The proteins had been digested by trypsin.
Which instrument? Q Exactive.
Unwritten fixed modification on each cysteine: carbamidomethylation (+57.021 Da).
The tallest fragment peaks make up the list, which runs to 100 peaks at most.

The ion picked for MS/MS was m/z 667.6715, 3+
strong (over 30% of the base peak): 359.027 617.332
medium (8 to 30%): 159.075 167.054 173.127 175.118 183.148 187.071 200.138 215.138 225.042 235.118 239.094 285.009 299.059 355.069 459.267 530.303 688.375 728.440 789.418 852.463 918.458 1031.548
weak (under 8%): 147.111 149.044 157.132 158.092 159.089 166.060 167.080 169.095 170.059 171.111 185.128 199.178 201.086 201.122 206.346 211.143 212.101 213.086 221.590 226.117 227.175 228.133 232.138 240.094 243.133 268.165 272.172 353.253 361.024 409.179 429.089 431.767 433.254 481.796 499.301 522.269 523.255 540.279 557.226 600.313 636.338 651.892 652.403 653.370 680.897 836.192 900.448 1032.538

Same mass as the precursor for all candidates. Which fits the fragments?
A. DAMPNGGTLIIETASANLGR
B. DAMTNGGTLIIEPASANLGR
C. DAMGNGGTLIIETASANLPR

It is A, DAMPNGGTLIIETASANLGR.

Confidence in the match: 99%
Fragment matches:
* 617.332 = y6
* 789.418 = y8
* 175.118 = y1
* 187.071 = b2
* 688.375 = y7
* 918.458 = y9
* 159.075 = a2
* 1031.548 = y10
* 530.303 = y5
* 459.267 = y4
* 540.279 = internal PNGGTL
* 232.138 = y2
* 900.448 = y9-H2O
* 158.092 = y1-NH3
* 600.313 = y6-NH3